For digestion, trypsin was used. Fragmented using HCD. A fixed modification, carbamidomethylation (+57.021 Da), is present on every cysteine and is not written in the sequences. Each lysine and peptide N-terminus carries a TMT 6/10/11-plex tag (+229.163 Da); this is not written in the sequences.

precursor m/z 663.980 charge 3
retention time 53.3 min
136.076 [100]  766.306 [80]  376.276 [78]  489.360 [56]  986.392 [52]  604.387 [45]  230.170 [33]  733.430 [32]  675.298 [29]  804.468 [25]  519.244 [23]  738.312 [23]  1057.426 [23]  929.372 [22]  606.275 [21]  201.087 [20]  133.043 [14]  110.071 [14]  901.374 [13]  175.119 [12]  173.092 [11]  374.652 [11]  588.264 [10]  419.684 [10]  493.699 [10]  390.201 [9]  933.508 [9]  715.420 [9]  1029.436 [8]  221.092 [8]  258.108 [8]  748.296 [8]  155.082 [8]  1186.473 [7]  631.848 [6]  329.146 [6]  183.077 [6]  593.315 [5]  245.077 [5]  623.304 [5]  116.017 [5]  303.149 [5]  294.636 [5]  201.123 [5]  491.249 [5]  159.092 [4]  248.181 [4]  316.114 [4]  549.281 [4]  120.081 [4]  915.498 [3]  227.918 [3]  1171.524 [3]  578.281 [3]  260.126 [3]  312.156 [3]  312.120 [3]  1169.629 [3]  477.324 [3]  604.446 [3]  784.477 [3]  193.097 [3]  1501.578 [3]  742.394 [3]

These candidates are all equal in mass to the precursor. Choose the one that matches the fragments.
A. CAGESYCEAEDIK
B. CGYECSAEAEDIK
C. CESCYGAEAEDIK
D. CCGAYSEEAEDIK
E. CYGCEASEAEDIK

The answer is CESCYGAEAEDIK, option C.

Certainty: very high, 99%
Ion assignments:
Imm-C(cam) 133.043
Imm-Y 136.076
internal AE-CO 173.092
internal AE-H2O 183.077
internal YG-CO 193.097
internal AE 201.087
internal YG 221.092
tag ion 230.170
internal ED 245.077
internal GAE 258.108
internal AED 316.114
internal GAEA 329.146
y1+ 376.276
b1+ 390.201
y2+ 489.360
a2+ 491.249
b2+ 519.244
a3+ 578.281
b3-H2O+ 588.264
y3+ 604.387
b3+ 606.275
y4-H2O+ 715.420
y4+ 733.430
a4+ 738.312
b4-H2O+ 748.296
b4+ 766.306
y5+ 804.468
a5+ 901.374
y6-H2O+ 915.498
b5+ 929.372
y6+ 933.508
b6+ 986.392
a7+ 1029.436
b7+ 1057.426
b8+ 1186.473
b11+ 1501.578